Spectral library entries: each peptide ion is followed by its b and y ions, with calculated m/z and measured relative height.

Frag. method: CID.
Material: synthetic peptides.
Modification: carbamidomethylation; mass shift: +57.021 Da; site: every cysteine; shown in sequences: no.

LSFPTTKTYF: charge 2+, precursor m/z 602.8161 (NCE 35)
201.123 = 2.0 b2, 329.150 = 7.0 y2, 330.174 = 23.0 y5++, 348.192 = 3.0 b3, 429.224 = 17.0 y7++, 430.197 = 2.0 y3, 438.745 = 1.0 b8++, 445.245 = 2.0 b4, 502.758 = 100.0 y8++, 520.277 = 14.0 b9++
546.292 = 7.0 b5, 558.292 = 10.0 y4, 647.340 = 2.0 b6, 659.340 = 4.0 y5, 760.388 = 6.0 y6, 775.435 = 4.0 b7, 857.440 = 85.0 y7, 876.483 = 14.0 b8, 1004.509 = 12.0 y8, 1039.546 = 46.0 b9
1091.541 = 2.0 y9

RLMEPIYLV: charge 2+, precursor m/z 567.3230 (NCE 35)
231.170 = 5.0 y2, 370.710 = 2.0 b6++, 394.234 = 4.0 y3, 452.241 = 10.0 b7++, 508.784 = 100.0 b8++, 530.276 = 3.0 b4, 604.370 = 2.0 y5, 740.412 = 8.0 b6, 903.476 = 19.0 b7, 1016.560 = 4.0 b8

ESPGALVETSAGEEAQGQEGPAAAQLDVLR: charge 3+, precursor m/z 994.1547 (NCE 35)
288.203 = 3.6 y2, 314.135 = 1.8 b3, 371.156 = 1.8 b4, 387.271 = 14.6 y3, 442.193 = 7.3 b5, 443.261 = 7.3 y8++, 478.780 = 12.7 y9++, 502.298 = 20.0 y4, 527.306 = 14.6 y10++, 555.277 = 23.6 b6
615.382 = 30.9 y5, 620.338 = 14.6 y12++, 654.346 = 40.0 b7, 684.367 = 9.1 y13++, 712.878 = 83.6 y14++, 743.441 = 45.5 y6, 776.908 = 18.2 y15++, 783.388 = 21.8 b8, 812.426 = 32.7 y16++, 814.478 = 83.6 y7
876.947 = 16.4 y17++, 884.436 = 34.5 b9, 885.515 = 49.1 y8, 941.469 = 18.2 y18++, 956.552 = 100.0 y9, 969.979 = 58.2 y19++, 971.468 = 27.3 b10, 1005.498 = 9.1 y20++, 1042.505 = 18.2 b11, 1049.014 = 69.1 y21++
1053.605 = 54.5 y10, 1099.527 = 49.1 b12, 1110.627 = 72.7 y11, 1164.059 = 72.7 y23++, 1213.593 = 27.3 y24++, 1228.569 = 41.8 b13, 1239.669 = 61.8 y12, 1270.135 = 25.5 y25++, 1305.654 = 1.8 y26++, 1334.165 = 7.3 y27++
1357.612 = 25.5 b14, 1367.728 = 10.9 y13, 1424.749 = 21.8 y14, 1426.207 = 20.0 y29++, 1428.649 = 20.0 b15, 1552.808 = 3.6 y15, 1556.708 = 29.1 b16, 1613.729 = 7.3 b17, 1623.845 = 5.5 y16, 1741.787 = 7.3 b18
1870.830 = 9.1 b19, 1927.852 = 9.1 b20

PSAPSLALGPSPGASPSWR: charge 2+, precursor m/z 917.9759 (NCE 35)
440.214 = 2.0 b5, 521.259 = 2.0 y10++, 545.283 = 14.0 y4, 553.298 = 7.0 b6, 606.312 = 9.0 y12++, 624.335 = 7.0 b7, 632.315 = 13.0 y5, 703.352 = 2.0 y6, 737.419 = 17.0 b8, 760.374 = 2.0 y7
790.415 = 35.0 y16++, 794.441 = 14.0 b9, 825.934 = 12.0 y17++, 857.426 = 30.0 y8, 891.493 = 1.0 b10, 944.458 = 4.0 y9, 978.525 = 13.0 b11, 1041.511 = 67.0 y10, 1098.533 = 100.0 y11, 1132.600 = 2.0 b13
1203.637 = 8.0 b14, 1211.617 = 42.0 y12, 1282.654 = 27.0 y13, 1290.669 = 9.0 b15, 1395.738 = 4.0 y14, 1482.770 = 3.0 y15, 1579.823 = 6.0 y16, 1660.833 = 3.0 b18

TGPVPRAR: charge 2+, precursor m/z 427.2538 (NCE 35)
159.076 = 7.0 b2, 175.119 = 38.6 y1, 246.156 = 12.3 y2, 250.159 = 33.3 y4++, 256.129 = 26.3 b3, 299.693 = 3.5 y5++, 340.198 = 40.4 b7++, 348.219 = 100.0 y6++, 355.198 = 15.8 b4, 376.730 = 79.0 y7++
402.257 = 5.3 y3, 499.310 = 89.5 y4, 598.378 = 8.8 y5, 608.352 = 10.5 b6, 679.389 = 33.3 b7, 695.431 = 8.8 y6

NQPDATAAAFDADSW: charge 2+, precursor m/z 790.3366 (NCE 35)
243.109 = 3.0 b2, 292.129 = 10.0 y2, 407.156 = 6.0 y3, 455.188 = 3.0 b4, 478.193 = 7.0 y4, 526.226 = 14.0 b5, 593.220 = 71.0 y5, 627.273 = 17.0 b6, 698.310 = 33.0 b7, 740.289 = 100.0 y6
769.348 = 65.0 b8, 811.326 = 70.0 y7, 840.385 = 92.0 b9, 882.363 = 45.0 y8, 953.400 = 26.0 y9, 987.453 = 97.0 b10, 1054.448 = 29.0 y10, 1102.480 = 17.0 b11, 1125.485 = 5.0 y11, 1173.517 = 16.0 b12
1288.544 = 17.0 b13, 1337.564 = 4.0 y13, 1375.576 = 30.0 b14

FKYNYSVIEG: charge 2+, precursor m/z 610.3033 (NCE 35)
205.082 = 11.0 y2, 276.171 = 11.0 b2, 318.166 = 21.0 y3, 417.234 = 5.0 y4, 439.234 = 3.0 b3, 451.724 = 3.0 b7++, 504.266 = 19.0 y5, 508.266 = 14.0 b8++, 553.277 = 7.0 b4, 572.787 = 100.0 b9++
667.330 = 7.0 y6, 716.340 = 30.0 b5, 781.373 = 2.0 y7, 803.372 = 8.0 b6, 902.441 = 49.0 b7, 944.436 = 11.0 y8, 1015.525 = 85.0 b8

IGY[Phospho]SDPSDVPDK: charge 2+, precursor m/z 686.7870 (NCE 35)
262.140 = 4.0 y2, 330.664 = 2.0 y6++, 359.193 = 68.0 y3, 414.142 = 12.0 b3, 458.261 = 41.0 y4, 501.174 = 6.0 b4, 573.288 = 4.0 y5, 601.734 = 2.0 y10++, 616.201 = 70.0 b5, 630.245 = 11.0 y11++
660.320 = 7.0 y6, 713.254 = 3.0 b6, 757.373 = 100.0 y7, 800.286 = 2.0 b7, 872.400 = 14.0 y8, 915.313 = 36.0 b8, 959.432 = 18.0 y9, 1014.382 = 65.0 b9, 1202.461 = 10.0 y10, 1226.461 = 7.0 b11
1259.483 = 8.0 y11

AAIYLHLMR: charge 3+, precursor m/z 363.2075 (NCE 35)
143.081 = 9.0 b2, 256.166 = 2.0 b3, 278.655 = 2.0 y4++, 306.159 = 2.0 y2, 335.197 = 6.0 y5++, 416.729 = 27.0 y6++, 419.229 = 4.0 b4, 473.271 = 100.0 y7++, 508.789 = 13.0 y8++, 556.302 = 1.0 y4
669.372 = 1.0 b6

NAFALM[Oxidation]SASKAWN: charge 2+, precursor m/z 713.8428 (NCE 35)
319.140 = 10.0 y2, 333.156 = 1.0 b3, 390.177 = 2.0 y3, 517.277 = 2.0 b5, 518.272 = 3.0 y4, 519.258 = 18.0 b10++, 554.776 = 30.0 b11++, 605.304 = 3.0 y5, 621.303 = 4.0 y11++, 647.816 = 100.0 b12++
656.821 = 4.0 y12++, 664.312 = 4.0 b6, 676.341 = 2.0 y6, 763.373 = 2.0 y7, 822.381 = 2.0 b8, 909.413 = 3.0 b9, 910.409 = 3.0 y8, 1023.493 = 2.0 y9, 1037.508 = 7.0 b10, 1094.530 = 2.0 y10
1108.546 = 77.0 b11, 1294.625 = 5.0 b12

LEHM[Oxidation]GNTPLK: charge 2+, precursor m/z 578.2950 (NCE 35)
243.134 = 2.0 b2, 357.250 = 8.0 y3, 380.193 = 7.0 b3, 448.700 = 5.0 b8++, 457.232 = 100.0 y8++, 458.297 = 4.0 y4, 521.753 = 5.0 y9++, 527.228 = 7.0 b4, 572.340 = 7.0 y5, 629.362 = 13.0 y6
698.293 = 2.0 b6, 776.397 = 14.0 y7, 799.340 = 7.0 b7, 913.456 = 7.0 y8, 1009.477 = 6.0 b9

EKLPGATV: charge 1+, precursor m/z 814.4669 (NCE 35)
371.229 = 2.0 b3, 444.245 = 100.0 y5, 525.303 = 1.0 b5, 557.329 = 25.0 y6, 596.340 = 13.0 b6, 685.424 = 2.0 y7, 697.388 = 11.0 b7

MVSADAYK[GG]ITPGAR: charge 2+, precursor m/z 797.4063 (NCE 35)
231.116 = 1.0 b2, 303.178 = 3.0 y3, 318.148 = 1.0 b3, 389.185 = 2.0 b4, 400.230 = 100.0 y4, 428.754 = 2.0 y7++, 490.729 = 4.0 b8++, 501.278 = 84.0 y5, 504.212 = 7.0 b5, 510.285 = 2.0 y8++
545.804 = 2.0 y9++, 547.271 = 1.0 b9++, 575.249 = 6.0 b6, 597.795 = 1.0 b10++, 603.317 = 5.0 y10++, 614.362 = 48.0 y6, 638.836 = 7.0 y11++, 682.352 = 44.0 y12++, 710.350 = 5.0 b13++, 731.886 = 8.0 y13++
738.313 = 12.0 b7, 856.500 = 39.0 y7, 980.451 = 19.0 b8, 1019.563 = 27.0 y8, 1090.600 = 19.0 y9, 1093.535 = 51.0 b9, 1194.582 = 68.0 b10, 1205.627 = 14.0 y10, 1276.664 = 4.0 y11, 1291.635 = 1.0 b11
1348.657 = 1.0 b12, 1363.696 = 7.0 y12, 1419.694 = 4.0 b13